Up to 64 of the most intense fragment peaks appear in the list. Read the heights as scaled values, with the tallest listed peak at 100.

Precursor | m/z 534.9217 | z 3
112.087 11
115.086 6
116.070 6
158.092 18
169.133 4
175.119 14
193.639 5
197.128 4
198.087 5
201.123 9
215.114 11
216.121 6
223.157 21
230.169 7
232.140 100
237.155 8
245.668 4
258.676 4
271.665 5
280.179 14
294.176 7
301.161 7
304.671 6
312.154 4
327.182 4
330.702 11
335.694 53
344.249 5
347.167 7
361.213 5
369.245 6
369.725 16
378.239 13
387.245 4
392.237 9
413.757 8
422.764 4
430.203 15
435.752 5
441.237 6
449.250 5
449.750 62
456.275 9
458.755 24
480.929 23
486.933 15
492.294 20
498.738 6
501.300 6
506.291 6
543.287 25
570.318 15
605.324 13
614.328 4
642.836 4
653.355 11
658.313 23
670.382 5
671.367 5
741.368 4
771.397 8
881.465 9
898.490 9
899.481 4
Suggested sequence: [+229.1629]-RSNT[+79.9663]LDIM[+15.9949]DGR
Certainty: 99%
Intensity explained: 56% | Backbone bonds with an ion: 7 of 10 | Neutral mass: 1601.743 Da | Order not shown by the fragments: T4-D6, I7-M8
Annotation:
112.087 11 [immonium R-NH3]
115.086 6 [?]
116.070 6 [?]
158.092 18 [y(1)-NH3+]
169.133 4 [?]
175.119 14 [y(1)+]
193.639 5 [b(1)++]
197.128 4 [?]
198.087 5 [?]
201.123 9 [?]
215.114 11 [y(2)-NH3+]
216.121 6 [?]
223.157 21 [?]
230.169 7 [tag ion]
232.140 100 [y(2)+]
237.155 8 [b(2)++]
245.668 4 [?]
258.676 4 [?]
271.665 5 [?]
280.179 14 [?]
294.176 7 [b(3)++]
301.161 7 [?]
304.671 6 [?]
312.154 4 [?]
327.182 4 [?]
330.702 11 [?]
335.694 53 [b(4)-H3PO4++]
344.249 5 [?]
347.167 7 [y(3)+]
361.213 5 [?]
369.245 6 [?]
369.725 16 [?]
378.239 13 [?]
387.245 4 [?]
392.237 9 [b(5)-H3PO4++]
413.757 8 [?]
422.764 4 [?]
430.203 15 [y(4)-CH4SO+]
435.752 5 [?]
441.237 6 [?]
449.250 5 [?]
449.750 62 [b(6)-H3PO4++]
456.275 9 [b(2)-NH3+]
458.755 24 [?]
480.929 23 [?]
486.933 15 [?]
492.294 20 [?]
498.738 6 [b(6)++]
501.300 6 [?]
506.291 6 [b(7)-H3PO4++]
543.287 25 [y(5)-CH4SO+]
570.318 15 [b(3)-NH3+]
605.324 13 [?]
614.328 4 [?]
642.836 4 [?]
653.355 11 [?]
658.313 23 [y(6)-CH4SO+]
670.382 5 [b(4)-H3PO4+]
671.367 5 [?]
741.368 4 [?]
771.397 8 [y(7)-CH4SO+]
881.465 9 [?]
898.490 9 [b(6)-H3PO4+]
899.481 4 [?]

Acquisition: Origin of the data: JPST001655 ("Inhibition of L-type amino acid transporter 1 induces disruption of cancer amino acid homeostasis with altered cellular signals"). Source organism: Homo sapiens. Recorded for this sample: material: biliary tract cancer cells; strain: KKU-100; time: 30 min; extract: Fe(III)-IMAC phosphopeptide enrichment. Protease: trypsin. The instrument in this experiment was Q Exactive.